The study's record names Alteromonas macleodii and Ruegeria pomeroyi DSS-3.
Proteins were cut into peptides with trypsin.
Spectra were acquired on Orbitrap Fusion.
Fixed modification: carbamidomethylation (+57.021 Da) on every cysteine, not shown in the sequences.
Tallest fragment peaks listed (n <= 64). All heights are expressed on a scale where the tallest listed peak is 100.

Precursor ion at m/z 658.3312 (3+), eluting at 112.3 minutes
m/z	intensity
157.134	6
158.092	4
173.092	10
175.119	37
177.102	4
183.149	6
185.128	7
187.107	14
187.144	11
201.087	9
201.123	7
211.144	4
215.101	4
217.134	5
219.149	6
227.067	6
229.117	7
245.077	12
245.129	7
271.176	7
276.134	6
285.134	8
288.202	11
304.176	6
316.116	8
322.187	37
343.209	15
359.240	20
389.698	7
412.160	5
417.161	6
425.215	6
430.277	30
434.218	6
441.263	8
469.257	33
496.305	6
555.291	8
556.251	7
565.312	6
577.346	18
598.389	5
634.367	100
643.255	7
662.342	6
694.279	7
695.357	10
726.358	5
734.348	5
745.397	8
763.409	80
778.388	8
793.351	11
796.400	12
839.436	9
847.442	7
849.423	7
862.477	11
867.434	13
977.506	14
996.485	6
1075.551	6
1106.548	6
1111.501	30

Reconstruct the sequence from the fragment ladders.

The precursor sits at m/z 658.3312 with charge 3+, so the neutral mass is 1971.972 Da.

y series | from C-terminus | start H2O + H+ (19.018):
y1 175.119: +156.101 = R
y2 288.202: +113.083 = L/I
y3 359.240: +71.038 = A
y4 430.277: +71.037 = A
y5 577.346: +147.069 = F
y6 634.367: +57.021 = G
y7 763.409: +129.042 = E
y8 862.477: +99.068 = V
y9 977.506: +115.029 = D
y10 1106.548: +129.042 = E
MH+ - last y ion: 866.43 = a stretch of undetermined residues

b-ion series, N-terminus onward, starting at 1.007 (a proton):
b2 185.128: +184.121 = a gap consistent with A + L/I
b3 322.187: +137.059 = H
b4 469.257: +147.070 = F
b6 695.357: +226.100 = a gap consistent with E + P
b7 796.400: +101.043 = T
b8 867.434: +71.034 = A
b9 996.485: +129.051 = E
b10 1111.501: +115.016 = D

So far the sequence reads {184.121}HF{226.100}TAEDVEGFAALR, with masses in place of the unread parts. I and L are not distinguished.

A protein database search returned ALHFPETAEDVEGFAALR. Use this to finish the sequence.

The gap of 184.121 is AL, calculated 184.121.
The gap of 226.100 is PE, calculated 226.095.
Its calculated mass is 1971.969 Da, and the precursor gives 1971.972.

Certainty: 99%
What each peak is:
m/z 175.119: y1
m/z 288.202: y2
m/z 359.240: y3
m/z 430.277: y4
m/z 577.346: y5
m/z 634.367: y6
m/z 763.409: y7
m/z 862.477: y8
m/z 977.506: y9
m/z 1106.548: y10
m/z 185.128: b2
m/z 322.187: b3
m/z 469.257: b4
m/z 695.357: b6
m/z 796.400: b7
m/z 867.434: b8
m/z 434.218: b8²⁺
m/z 996.485: b9
m/z 1111.501: b10
m/z 556.251: b10²⁺
m/z 158.092: y1-NH3
m/z 271.176: y2-NH3
m/z 745.397: y7-H2O
m/z 304.176: b3-H2O
m/z 778.388: b7-H2O
m/z 389.698: b7-H2O²⁺
m/z 849.423: b8-H2O
m/z 425.215: b8-H2O²⁺
m/z 157.134: a2
m/z 441.263: a4
m/z 839.436: a8
m/z 173.092: int(TA)
m/z 187.107: int(DV-CO)
m/z 201.087: int(AE)
m/z 201.123: int(VE-CO)
m/z 215.101: int(DV)
m/z 217.134: int(FP-CO)
m/z 227.067: int(ED-H2O)
m/z 229.117: int(VE)
m/z 245.077: int(ED)
m/z 245.129: int(FP)
m/z 276.134: int(GFA)
m/z 285.134: int(HF)
m/z 316.116: int(AED)
m/z 417.161: int(TAED)
m/z 643.255: int(PETAED)